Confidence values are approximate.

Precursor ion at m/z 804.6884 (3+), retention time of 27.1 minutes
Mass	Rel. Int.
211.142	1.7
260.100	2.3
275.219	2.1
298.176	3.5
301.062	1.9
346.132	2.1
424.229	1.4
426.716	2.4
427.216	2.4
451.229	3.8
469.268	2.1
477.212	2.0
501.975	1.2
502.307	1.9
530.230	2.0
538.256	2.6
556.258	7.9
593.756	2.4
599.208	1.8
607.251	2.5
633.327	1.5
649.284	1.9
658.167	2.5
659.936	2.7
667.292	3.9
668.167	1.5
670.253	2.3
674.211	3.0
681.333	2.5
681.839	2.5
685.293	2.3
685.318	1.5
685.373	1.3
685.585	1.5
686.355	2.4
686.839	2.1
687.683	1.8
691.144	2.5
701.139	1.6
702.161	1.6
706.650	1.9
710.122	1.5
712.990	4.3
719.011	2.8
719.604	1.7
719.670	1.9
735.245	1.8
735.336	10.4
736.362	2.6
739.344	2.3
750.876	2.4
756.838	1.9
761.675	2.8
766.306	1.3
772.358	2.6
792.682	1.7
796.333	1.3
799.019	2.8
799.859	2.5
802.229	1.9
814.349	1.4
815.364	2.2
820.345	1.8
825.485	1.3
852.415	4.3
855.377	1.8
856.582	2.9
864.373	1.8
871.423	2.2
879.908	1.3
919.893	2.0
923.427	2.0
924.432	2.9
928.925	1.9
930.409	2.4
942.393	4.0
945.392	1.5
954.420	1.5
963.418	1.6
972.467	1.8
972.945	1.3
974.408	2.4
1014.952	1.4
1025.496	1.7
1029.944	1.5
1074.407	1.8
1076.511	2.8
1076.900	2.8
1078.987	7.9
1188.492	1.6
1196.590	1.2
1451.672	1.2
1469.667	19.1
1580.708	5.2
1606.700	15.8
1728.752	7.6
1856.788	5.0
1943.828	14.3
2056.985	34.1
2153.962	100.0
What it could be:
* EEPLSEEEPC[Carbamidomethyl]TSTAIAS[Phospho]PEKK (very likely)
Modified residues: carbamidomethylation on C10 and phosphorylation on S17 | Molecular formula: C97H159N24O43PS | Precursor error: -0.7 ppm | Explained intensity: 52% | Measured neutral mass: 2411.043 Da | Stretches of unproven order: P3-L4, P9-A14, A16-K21
Peak identities:
mz,ion
211.142,int(PL)
298.176,int(PLS)
426.716,y_7(2+)
427.216,int(EPLS)
538.256,b_5-H2O
556.258,b_5
667.292,b_6-H2O
685.293,b_6
686.355,y_13-H3PO4(2+)
735.336,y_13(2+)
739.344,y_6
750.876,y_14-H3PO4(2+)
761.675,y_20(3+)
796.333,b_7-H2O
799.019,parent-NH3(3+)
799.859,y_14(2+)
814.349,b_7
825.485,y_8-H3PO4
852.415,y_7
855.377,y_15-H2O(2+)
864.373,y_15(2+)
879.908,y_16-H3PO4(2+)
919.893,y_16-H2O(2+)
923.427,y_17-H3PO4(2+)
963.418,y_17-H2O(2+)
1451.672,y_13-H2O
1469.667,y_13
1580.708,y_14-H2O
1856.788,y_16
1943.828,y_17
2153.962,y_19

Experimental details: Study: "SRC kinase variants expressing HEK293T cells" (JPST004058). Organism: Homo sapiens. Experimental condition: strain: HEK293T; material: cell lysate; extract: TiO2 phosphopeptide enrichment. The digestion used trypsin.